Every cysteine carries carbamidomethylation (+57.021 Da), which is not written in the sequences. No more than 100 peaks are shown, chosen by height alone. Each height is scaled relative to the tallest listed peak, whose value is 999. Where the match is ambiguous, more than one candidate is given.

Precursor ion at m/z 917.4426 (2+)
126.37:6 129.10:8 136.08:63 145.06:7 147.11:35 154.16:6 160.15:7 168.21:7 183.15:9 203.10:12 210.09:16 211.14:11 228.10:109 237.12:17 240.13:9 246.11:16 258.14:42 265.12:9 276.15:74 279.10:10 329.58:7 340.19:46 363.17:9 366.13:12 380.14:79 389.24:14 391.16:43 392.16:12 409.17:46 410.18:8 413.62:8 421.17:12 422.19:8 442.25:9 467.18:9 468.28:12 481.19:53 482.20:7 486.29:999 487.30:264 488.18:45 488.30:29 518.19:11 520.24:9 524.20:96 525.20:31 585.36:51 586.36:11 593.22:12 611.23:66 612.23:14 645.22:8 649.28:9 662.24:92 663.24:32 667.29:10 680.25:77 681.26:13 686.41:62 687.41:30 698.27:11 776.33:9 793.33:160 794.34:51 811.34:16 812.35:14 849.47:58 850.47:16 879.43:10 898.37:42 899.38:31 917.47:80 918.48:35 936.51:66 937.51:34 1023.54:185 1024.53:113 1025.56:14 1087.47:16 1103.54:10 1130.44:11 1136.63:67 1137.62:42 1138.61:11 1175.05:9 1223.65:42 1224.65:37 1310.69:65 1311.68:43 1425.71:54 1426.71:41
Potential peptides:
#1 (+43.01)-TTYDSSLSSYTVPLEK, probability 0.99
Elemental formula: C80H124N18O31; Error: +1.4 ppm; Matched intensity: 84%; Species: Homo sapiens; Observed mass: 1832.871 Da; Residues the ladder does not order: none
Marked peaks:
129.10: y1-H2O+
136.08: Imm-Y
145.06: b1+
147.11: y1+
183.15: internal PL-CO
211.14: internal PL
228.10: b2-H2O+
237.12: internal TY-CO
246.11: b2+
258.14: y2-H2O+
265.12: internal TY
276.15: y2+
340.19: internal PLE
366.13: internal YDS
380.14: internal TYD
389.24: y3+
391.16: b3-H2O+
409.17: b3+
410.18: b3+ 13C
468.28: y4-H2O+
486.29: y4+
487.30: y4+ 13C
488.30: y4+ 13C2
524.20: b4+
525.20: b4+ 13C
585.36: y5+
586.36: y5+ 13C
593.22: b5-H2O+
611.23: b5+
612.23: b5+ 13C
680.25: b6-H2O+
681.26: b6-H2O+ 13C
686.41: y6+
687.41: y6+ 13C
698.27: b6+
793.33: b7-H2O+
794.34: b7-H2O+ 13C
811.34: b7+
812.35: b7+ 13C
849.47: y7+
898.37: b8+
899.38: b8+ 13C
936.51: y8+
937.51: y8+ 13C
1023.54: y9+
1024.53: y9+ 13C
1136.63: y10+
1223.65: y11+
1224.65: y11+ 13C
1310.69: y12+
1311.68: y12+ 13C
1425.71: y13+
1426.71: y13+ 13C

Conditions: The sample was taken from Homo sapiens. Enzyme: trypsin. Note that fragmentation was by HCD.